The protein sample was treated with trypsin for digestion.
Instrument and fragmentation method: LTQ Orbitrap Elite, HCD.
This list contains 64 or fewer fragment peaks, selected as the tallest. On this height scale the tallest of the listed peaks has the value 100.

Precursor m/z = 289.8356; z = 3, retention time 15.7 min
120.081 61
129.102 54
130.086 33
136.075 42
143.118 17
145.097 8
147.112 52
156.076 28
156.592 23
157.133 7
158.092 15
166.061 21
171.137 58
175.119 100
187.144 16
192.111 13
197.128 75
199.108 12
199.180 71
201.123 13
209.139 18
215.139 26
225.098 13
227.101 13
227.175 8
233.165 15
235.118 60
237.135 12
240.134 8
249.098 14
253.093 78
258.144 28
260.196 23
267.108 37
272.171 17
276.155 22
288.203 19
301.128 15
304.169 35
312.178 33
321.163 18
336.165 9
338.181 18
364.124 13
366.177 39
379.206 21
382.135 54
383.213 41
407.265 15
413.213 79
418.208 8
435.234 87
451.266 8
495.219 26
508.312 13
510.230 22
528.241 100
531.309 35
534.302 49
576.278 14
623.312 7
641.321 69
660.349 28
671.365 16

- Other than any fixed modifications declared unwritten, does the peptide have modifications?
  Negative.

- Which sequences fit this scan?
  ILLDHEK (confidence 0.99)

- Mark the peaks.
  y_1-H2O at 129.102; y_1-NH3 at 130.086; y_1 at 147.112; a_2 at 199.180; b_2 at 227.175; y_2-H2O at 258.144; y_2 at 276.155; y_5++ at 321.163; DHE-H2O internal at 364.124; LDH internal at 366.177; DHE internal at 382.135; y_3 at 413.213; LDHE internal at 495.219; y_4-H2O at 510.230; y_4 at 528.241; y_5-H2O at 623.312; y_5 at 641.321

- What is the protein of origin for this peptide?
  Arginine--tRNA ligase, cytoplasmic (RARS1, P54136), residues 564 to 570.

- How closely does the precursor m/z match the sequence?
  The theoretical m/z is 289.8360, which gives an error of -1.4 ppm.

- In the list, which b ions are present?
  b2.